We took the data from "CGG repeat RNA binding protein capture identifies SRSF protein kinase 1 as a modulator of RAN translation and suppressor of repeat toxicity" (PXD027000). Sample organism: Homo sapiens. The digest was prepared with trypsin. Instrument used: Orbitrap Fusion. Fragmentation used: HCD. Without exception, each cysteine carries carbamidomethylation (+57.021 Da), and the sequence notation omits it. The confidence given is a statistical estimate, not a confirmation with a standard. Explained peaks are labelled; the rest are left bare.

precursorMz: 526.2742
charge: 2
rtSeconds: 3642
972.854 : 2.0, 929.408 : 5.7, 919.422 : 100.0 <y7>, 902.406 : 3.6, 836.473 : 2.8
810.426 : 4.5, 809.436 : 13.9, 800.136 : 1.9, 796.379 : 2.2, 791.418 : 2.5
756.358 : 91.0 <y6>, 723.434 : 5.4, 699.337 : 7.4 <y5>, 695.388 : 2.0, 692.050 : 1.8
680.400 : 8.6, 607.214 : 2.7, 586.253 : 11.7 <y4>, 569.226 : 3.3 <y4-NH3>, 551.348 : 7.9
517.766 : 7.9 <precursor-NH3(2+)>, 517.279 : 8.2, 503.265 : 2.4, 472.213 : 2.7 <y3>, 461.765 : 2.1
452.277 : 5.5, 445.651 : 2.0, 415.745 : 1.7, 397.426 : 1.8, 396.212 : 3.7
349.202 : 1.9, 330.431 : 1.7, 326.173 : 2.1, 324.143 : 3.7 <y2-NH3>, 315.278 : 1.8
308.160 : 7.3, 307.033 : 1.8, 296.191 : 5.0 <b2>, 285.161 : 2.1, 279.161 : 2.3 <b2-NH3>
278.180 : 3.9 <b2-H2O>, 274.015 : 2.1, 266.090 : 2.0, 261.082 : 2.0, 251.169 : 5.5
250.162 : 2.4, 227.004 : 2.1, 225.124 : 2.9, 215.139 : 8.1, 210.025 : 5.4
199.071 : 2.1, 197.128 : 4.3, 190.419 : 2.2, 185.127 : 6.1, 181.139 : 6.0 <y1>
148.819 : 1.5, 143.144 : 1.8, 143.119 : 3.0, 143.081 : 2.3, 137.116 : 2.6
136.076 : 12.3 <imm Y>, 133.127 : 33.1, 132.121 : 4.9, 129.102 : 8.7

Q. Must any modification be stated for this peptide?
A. Yes, the peptide carries a SILAC label on K1 and a heavy SILAC label on R8.

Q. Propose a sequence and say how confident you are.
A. K(+4.03)YGLNMCR(+6.02) (confidence 0.99)

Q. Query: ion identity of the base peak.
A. Ion y7 is the peak at m/z 919.422: the last 7 residues (YGLNMCR), charge 1+.